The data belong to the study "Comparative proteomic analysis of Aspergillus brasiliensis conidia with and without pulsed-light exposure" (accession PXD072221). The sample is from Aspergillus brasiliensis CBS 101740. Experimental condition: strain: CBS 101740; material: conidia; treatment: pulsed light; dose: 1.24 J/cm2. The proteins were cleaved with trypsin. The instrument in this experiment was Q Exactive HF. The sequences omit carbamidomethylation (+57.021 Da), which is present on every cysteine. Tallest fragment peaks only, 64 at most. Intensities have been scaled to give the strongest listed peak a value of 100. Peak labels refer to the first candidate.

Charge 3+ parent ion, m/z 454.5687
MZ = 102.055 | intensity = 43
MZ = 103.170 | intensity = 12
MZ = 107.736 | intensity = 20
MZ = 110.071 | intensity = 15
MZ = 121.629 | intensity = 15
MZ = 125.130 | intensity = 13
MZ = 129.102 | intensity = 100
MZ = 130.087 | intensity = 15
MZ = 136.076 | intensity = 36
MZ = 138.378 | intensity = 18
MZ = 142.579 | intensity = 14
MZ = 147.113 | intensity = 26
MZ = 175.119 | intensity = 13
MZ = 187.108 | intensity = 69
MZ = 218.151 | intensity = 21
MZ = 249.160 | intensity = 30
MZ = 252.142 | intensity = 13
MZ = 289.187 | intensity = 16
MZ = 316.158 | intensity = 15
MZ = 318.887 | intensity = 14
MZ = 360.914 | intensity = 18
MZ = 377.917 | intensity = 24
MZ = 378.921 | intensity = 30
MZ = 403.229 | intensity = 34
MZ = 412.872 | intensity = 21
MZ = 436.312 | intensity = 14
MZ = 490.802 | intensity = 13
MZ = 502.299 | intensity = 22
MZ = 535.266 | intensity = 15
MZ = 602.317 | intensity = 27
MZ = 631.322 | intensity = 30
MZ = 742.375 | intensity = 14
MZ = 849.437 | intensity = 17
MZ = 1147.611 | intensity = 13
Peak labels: 102.06 [Imm-E], 129.10 [y1-H2O], 130.09 [y1-NH3], 147.11 [y1], 218.15 [y2], 289.19 [y3], 403.23 [y4], 502.30 [y5], 602.32 [b6], 742.38 [y7-H2O]
What it could be:
1. KLDSSAEEVNAAK (confident)
PTMs: none
Chemical formula: C56H96N16O23
Monoisotopic mass: 1360.6834 Da
Share of listed intensity explained: 39%
Backbone bonds with an ion: 6 of 12
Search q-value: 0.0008
From protein: 60S ribosomal protein L13 (ASPBRDRAFT_49821, A0A1L9UYP9)
Neutral mass: 1360.684 Da